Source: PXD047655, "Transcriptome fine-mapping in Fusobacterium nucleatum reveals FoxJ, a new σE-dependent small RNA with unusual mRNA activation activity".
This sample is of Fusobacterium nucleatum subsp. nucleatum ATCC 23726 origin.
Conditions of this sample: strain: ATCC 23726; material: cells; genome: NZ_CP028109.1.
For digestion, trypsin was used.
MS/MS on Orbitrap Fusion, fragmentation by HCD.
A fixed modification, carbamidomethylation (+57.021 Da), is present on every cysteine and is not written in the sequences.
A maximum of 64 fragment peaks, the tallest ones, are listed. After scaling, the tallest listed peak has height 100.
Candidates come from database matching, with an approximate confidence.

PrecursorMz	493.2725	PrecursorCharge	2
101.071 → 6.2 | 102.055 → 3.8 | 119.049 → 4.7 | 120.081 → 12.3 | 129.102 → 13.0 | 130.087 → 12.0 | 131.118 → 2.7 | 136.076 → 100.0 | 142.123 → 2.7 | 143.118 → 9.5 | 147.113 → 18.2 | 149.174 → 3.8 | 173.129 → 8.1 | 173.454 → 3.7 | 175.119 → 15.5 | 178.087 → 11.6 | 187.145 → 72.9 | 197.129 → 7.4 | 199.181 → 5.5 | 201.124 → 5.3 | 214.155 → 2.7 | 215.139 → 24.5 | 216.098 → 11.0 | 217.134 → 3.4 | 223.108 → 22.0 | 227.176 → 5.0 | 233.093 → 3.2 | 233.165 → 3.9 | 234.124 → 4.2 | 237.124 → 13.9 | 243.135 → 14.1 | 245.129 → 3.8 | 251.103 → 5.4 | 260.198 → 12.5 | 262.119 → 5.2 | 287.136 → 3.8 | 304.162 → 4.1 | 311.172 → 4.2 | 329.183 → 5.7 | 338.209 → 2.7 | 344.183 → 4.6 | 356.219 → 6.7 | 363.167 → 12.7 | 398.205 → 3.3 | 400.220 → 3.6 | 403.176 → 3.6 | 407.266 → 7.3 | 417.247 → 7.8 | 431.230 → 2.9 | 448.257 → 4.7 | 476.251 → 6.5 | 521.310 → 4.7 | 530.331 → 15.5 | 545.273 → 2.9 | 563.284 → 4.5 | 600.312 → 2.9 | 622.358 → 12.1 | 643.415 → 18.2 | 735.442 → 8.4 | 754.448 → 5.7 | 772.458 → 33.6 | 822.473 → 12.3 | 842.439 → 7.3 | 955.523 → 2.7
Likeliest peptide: YSLTNFIK
Estimated probability: 0.99
Modified residues: none | From protein: Site-specific DNA-methyltransferase (adenine-specific) (dam, D5REZ5) | Protein positions: 42-49 | Species: Fusobacterium nucleatum | Observed mass: 984.530 Da | Residues whose order the peaks leave open: none
Matched peaks: 120.081 (Imm-F), 129.102 (y1-H2O), 130.087 (y1-NH3), 136.076 (Imm-Y), 147.113 (y1), 223.108 (a2), 233.093 (b2-H2O), 251.103 (b2), 260.198 (y2), 311.172 (int LTN-H2O), 329.183 (int LTN), 363.167 (int TNF), 407.266 (y3), 476.251 (int LTNF), 521.310 (y4), 622.358 (y5), 735.442 (y6), 822.473 (y7)
Looks chimeric with: TLEILLER, charge 2, m/z 493.80; its peaks: 175.119 (y1), 215.139 (b2), 304.162 (y2), 344.183 (b3), 417.247 (y3), 530.331 (y4), 643.415 (y5), 772.458 (y6)